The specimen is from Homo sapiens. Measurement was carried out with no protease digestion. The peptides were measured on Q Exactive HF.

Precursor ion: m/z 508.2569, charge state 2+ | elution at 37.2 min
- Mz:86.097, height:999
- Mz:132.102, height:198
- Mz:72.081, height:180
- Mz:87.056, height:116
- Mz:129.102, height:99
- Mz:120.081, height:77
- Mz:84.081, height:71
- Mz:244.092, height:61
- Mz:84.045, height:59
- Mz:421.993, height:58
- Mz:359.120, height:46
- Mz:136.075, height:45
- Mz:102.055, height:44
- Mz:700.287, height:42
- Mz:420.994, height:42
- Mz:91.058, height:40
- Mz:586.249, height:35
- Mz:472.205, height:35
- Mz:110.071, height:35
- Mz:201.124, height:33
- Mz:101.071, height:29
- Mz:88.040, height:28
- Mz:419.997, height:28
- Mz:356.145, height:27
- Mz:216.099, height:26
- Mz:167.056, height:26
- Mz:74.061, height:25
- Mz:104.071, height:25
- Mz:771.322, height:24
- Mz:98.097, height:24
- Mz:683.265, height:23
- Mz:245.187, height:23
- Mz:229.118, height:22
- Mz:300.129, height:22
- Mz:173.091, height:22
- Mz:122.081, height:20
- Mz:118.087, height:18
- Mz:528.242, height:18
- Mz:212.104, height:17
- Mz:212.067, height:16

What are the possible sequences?
NEDLNNAIL
Estimated confidence: 99%

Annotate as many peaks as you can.
86.097 (imm L/I); 132.102 (y1); 87.056 (a1); 244.092 (b2); 84.045 (imm E-H2O); 359.120 (b3); 102.055 (imm E); 700.287 (b6); 586.249 (b5); 472.205 (b4); 201.124 (DL-CO internal); 88.040 (imm D); 216.099 (a2); 771.322 (b7); 683.265 (b6-NH3); 245.187 (y2); 229.118 (DL internal); 300.129 (NNA internal)

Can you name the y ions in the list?
y1 and y2.